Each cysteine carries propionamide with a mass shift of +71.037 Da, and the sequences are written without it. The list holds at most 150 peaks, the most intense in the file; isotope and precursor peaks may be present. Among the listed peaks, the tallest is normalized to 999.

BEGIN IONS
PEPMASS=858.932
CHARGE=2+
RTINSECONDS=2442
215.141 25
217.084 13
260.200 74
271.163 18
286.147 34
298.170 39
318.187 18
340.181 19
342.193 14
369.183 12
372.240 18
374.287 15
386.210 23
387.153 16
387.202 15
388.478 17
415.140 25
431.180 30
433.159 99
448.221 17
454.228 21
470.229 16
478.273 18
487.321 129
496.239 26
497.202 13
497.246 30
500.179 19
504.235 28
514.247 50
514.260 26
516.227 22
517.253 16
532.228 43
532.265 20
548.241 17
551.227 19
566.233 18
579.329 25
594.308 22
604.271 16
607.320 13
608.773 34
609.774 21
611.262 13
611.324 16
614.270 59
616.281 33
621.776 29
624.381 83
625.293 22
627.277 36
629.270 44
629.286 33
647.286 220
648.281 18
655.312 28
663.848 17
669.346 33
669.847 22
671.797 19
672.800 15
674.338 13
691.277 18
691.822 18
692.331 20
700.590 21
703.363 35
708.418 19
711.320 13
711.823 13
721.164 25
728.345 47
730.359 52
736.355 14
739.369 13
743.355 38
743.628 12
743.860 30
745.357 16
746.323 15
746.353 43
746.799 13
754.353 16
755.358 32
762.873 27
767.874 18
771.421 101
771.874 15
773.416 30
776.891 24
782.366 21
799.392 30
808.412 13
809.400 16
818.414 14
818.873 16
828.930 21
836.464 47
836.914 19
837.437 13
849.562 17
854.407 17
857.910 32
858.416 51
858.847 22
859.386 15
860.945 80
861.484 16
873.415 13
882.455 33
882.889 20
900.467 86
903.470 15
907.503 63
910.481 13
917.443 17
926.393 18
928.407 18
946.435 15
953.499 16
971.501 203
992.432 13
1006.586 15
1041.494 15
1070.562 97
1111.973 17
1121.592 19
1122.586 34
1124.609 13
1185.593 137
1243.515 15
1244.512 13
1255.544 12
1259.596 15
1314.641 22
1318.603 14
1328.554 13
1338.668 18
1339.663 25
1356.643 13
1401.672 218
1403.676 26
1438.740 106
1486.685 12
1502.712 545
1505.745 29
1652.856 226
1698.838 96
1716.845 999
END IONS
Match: TITSEDVAEM[Oxidation]HNILK
Assignment confidence: 0.99
Molecular formula: C72H121N19O27S
Share of listed intensity explained: 56%
Backbone bonds with an ion: 12 of 14
Source protein: Phosphatidylinositol 5-phosphate 4-kinase type-2 alpha (PIP4K2A, P48426)
Residues: 146-160
Precursor neutral mass: 1715.849 Da
Order not shown by the fragments: N12-I13, L14-K15
Fragment assignments: {"215.14": "b2", "217.08": "int(SE)", "260.20": "y2", "298.17": "b3-H2O", "431.18": "int(SEDV)", "433.16": "int(TSED)", "487.32": "y4", "514.25": "b5-H2O", "532.27": "b5", "624.38": "y5", "629.27": "b6-H2O", "647.29": "b6", "692.33": "y12-H2O++", "728.35": "b7-H2O", "743.36": "y13-NH3++", "743.86": "y13-NH3++ isotope", "746.35": "b7", "771.42": "y6", "799.39": "b8-H2O", "808.41": "y14++", "836.46": "y7-CH4SO", "882.46": "y7-H2O", "900.47": "y7", "907.50": "y8-CH4SO", "946.44": "b9", "953.50": "y8-H2O", "971.50": "y8", "1070.56": "y9", "1121.59": "y10-CH4SO", "1185.59": "y10", "1314.64": "y11", "1401.67": "y12", "1502.71": "y13", "1716.85": "precursor"}

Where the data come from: The origin of the sample is Homo sapiens. Experimental condition: material: cerebral cortex; clinical group: chronic traumatic encephalopathy; extract: sarkosyl-insoluble fraction. Protease used: trypsin. Instrument of acquisition: timsTOF Pro.